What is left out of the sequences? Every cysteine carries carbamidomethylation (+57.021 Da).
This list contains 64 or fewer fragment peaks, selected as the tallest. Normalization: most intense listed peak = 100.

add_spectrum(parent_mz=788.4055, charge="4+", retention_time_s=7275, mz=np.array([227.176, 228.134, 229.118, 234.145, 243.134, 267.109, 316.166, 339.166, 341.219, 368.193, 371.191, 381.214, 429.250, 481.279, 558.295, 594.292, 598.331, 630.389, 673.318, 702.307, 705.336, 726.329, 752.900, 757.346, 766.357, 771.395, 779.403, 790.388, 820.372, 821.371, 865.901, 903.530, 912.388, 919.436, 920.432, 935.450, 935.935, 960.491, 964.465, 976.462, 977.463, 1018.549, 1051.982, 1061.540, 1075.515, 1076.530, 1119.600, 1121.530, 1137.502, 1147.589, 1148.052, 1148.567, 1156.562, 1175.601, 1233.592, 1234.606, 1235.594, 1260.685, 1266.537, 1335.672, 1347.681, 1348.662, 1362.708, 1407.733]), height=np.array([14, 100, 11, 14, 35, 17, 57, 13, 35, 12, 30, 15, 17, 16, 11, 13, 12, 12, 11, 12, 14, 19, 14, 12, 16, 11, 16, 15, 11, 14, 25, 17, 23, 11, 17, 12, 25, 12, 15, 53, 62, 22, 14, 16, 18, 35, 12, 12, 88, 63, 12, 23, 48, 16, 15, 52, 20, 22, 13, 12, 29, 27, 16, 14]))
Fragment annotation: y2 234.145 | b2 243.134 | b3 371.191 | y3 381.214 | b5 598.331 | y12(2+) 702.307 | y6 726.329 | y15(2+) 865.901 | y8 912.388 | y10 1137.502 | y21-17(2+) 1148.052 | y21(2+) 1156.562 | y11 1266.537
Ranking:
* IEQLNLKPISNGIVVEHEPQADSEEFSK (confidence 90%)
Modifications: none; Explained intensity: 23%; Backbone bonds with an ion: 12 of 27; Organism: Caenorhabditis elegans; Neutral mass: 3149.593 Da; Order not fixed by the main ion series: I1-E2, L4-N5, L6-K7, P8-I13, V14-E16, P19-Q20, A21-D22, S23-E25, S27-K28
Probably mixed in: NILSAVGVDADAETAK/2 at m/z 787.41, with b2 228.134 | b3 341.219 | y8 820.372 | y9 919.436 | y10 976.462 | y13 1233.592

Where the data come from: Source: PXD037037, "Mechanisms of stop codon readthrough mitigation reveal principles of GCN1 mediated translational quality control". The study's record names Caenorhabditis elegans and Homo sapiens. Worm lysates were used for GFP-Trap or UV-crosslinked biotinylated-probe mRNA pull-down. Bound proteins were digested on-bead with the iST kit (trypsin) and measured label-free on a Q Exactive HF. Enzyme used for proteolysis: trypsin. Spectra were acquired by HCD fragmentation; the instrument was Q Exactive HF.